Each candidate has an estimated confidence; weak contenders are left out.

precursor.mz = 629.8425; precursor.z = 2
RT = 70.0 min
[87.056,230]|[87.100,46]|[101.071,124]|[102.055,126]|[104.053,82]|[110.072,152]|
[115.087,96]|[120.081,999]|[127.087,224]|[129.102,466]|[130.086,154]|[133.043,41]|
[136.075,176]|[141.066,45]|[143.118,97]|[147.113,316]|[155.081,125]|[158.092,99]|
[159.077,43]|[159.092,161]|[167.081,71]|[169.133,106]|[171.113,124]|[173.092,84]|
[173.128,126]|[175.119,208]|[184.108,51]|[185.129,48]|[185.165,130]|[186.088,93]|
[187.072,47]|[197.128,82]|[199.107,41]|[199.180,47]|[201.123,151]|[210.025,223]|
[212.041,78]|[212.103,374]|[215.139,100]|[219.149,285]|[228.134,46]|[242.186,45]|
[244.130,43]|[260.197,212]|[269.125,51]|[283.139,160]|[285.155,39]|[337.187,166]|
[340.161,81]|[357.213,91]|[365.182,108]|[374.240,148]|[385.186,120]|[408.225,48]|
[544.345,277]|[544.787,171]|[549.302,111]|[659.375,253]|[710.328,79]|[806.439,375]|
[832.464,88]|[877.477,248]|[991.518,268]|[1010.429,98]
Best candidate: LGPNAFDGLNLK
Posterior probability: 99%
Next best: -
Formula: C57H91N15O17
Precursor error: -1.0 ppm
Explained intensity: 62%
Protein's organism: Phaeocystis antarctica
Ions assigned: 120.08 Imm-F, 129.10 y1-H2O, 806.44 y7, 212.10 PN internal, 147.11 y1, 544.35 y5, 991.52 y9, 659.38 y6, 877.48 y8, 87.06 Imm-N, 127.09 GP-CO internal, 260.20 y2, 544.79 y10++, 283.14 PNA internal, 130.09 y1-NH3, 374.24 y3, 155.08 GP internal, 171.11 b2, 365.18 b4-NH3, 158.09 NA-CO internal, 143.12 a2, 186.09 NA internal, 357.21 y3-NH3, 340.16 GPNA internal, 269.13 GPN internal, 184.11 PN-CO internal, 228.13 LN internal, 242.19 y2-H2O, 285.16 GLN internal

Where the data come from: This one is from Phaeocystis antarctica. Enzymatic digestion was performed using trypsin. Mass spectrometer: Q Exactive.